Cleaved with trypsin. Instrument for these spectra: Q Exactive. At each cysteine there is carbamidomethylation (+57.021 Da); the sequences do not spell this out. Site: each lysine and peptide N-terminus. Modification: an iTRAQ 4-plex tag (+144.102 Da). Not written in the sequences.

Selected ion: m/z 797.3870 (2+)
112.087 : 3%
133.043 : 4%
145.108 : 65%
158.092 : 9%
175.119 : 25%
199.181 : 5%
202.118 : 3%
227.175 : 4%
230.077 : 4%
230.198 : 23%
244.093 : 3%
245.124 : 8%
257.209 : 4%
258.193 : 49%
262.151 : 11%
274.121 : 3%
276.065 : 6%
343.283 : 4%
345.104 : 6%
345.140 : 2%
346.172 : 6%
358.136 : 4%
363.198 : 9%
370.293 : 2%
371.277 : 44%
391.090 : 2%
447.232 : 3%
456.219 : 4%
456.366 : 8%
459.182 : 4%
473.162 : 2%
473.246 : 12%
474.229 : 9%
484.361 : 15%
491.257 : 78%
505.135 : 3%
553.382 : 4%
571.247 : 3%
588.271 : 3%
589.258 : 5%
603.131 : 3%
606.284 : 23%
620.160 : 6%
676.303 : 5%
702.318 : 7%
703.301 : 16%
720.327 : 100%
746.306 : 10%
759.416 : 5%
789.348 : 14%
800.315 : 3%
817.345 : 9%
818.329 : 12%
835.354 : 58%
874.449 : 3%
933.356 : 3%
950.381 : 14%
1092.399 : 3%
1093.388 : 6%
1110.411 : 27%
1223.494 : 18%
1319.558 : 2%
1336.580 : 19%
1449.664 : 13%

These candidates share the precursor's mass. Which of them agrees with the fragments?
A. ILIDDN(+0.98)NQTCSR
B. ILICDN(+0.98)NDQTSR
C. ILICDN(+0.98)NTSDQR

Candidate B.

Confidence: 99%
Annotation:
175.119: y_1+
262.151: y_2+
363.198: y_3+
491.257: y_4+
606.284: y_5+
720.327: y_6+
835.354: y_7+
950.381: y_8+
1110.411: y_9+
1223.494: y_10+
1336.580: y_11+
258.193: b_1+
371.277: b_2+
484.361: b_3+
759.416: b_5+
874.449: b_6+
158.092: y_1-NH3+
245.124: y_2-NH3+
346.172: y_3-NH3+
473.246: y_4-H2O+
474.229: y_4-NH3+
588.271: y_5-H2O+
589.258: y_5-NH3+
702.318: y_6-H2O+
703.301: y_6-NH3+
817.345: y_7-H2O+
818.329: y_7-NH3+
933.356: y_8-NH3+
1092.399: y_9-H2O+
1093.388: y_9-NH3+
1319.558: y_11-NH3+
230.198: a_1+
343.283: a_2+
456.366: a_3+
199.181: int(LI-CO)
227.175: int(LI)
230.077: int(N(+0.98)N)
244.093: int(DQ)
274.121: int(IC)
276.065: int(CD)
345.104: int(DN(+0.98)N)
345.140: int(DQT)
358.136: int(NDQ)
391.090: int(CDN(+0.98))
459.182: int(NDQT)
473.162: int(N(+0.98)NDQ)
505.135: int(CDN(+0.98)N)
112.087: immonium R-NH3
133.043: immonium C(cam)
145.108: tag ion